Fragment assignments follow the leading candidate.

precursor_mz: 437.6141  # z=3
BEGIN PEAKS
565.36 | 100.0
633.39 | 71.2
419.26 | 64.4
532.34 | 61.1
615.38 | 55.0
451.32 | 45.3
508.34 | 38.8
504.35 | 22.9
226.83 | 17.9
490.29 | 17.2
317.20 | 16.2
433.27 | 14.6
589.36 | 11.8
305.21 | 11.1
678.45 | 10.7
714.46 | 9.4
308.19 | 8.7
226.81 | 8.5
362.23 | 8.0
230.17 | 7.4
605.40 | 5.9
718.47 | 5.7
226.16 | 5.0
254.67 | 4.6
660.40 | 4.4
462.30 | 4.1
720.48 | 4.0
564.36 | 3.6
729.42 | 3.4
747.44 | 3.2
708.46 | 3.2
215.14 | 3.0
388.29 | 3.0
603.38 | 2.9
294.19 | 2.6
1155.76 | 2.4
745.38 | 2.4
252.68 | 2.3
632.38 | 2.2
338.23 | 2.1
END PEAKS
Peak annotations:
- 215.14: internal-IT
- 226.16: y1^2
- 254.67: y2^2
- 305.21: tag ion
- 362.23: b1
- 419.26: b2
- 451.32: y1
- 504.35: a3
- 508.34: y2
- 532.34: b3
- 565.36: y3
- 605.40: a4
- 615.38: b4-H2O
- 633.39: b4
- 678.45: y4
Interpretation: [TMTpro]-GGITLGGK[TMTpro] (99%)
Modified residues: a TMTpro tag on the N-terminus and a TMTpro tag on K8 | Chemical formula: C46[13C]14H105N11[15N]4O16 | Monoisotopic mass: 1309.8215 Da | Precursor mass error: -0.8 ppm | Backbone bonds with an ion: 7 of 7 | Protein: ABC-type lipoprotein transporter, permease protein (lolC2, Q6MIJ1) | Residues: 111-118 | Organism: Bdellovibrio bacteriovorus | Precursor neutral mass: 1309.820 Da

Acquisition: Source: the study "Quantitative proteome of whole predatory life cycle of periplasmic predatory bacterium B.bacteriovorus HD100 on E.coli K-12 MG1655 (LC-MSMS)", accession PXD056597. Species of origin: Bdellovibrio bacteriovorus HD100. The study measures the proteome of the predatory bacterium Bdellovibrio bacteriovorus HD100 across its whole predatory life cycle on Escherichia coli K-12 MG1655 prey, sampling from 15 min to 7 h after mixing, plus attack-phase predator and prey-only controls. Each biological replicate (five in total) was TMTpro 18-plex labelled with a pooled reference, then fractionated at high pH before LC-MS/MS. Sample details: strain: HD100 and K-12 MG1655; material: cell pellet; genotype: wild type; medium: Ca/HEPES buffer. Proteins were subjected to digestion with trypsin. MS/MS acquired on Orbitrap Fusion Lumos.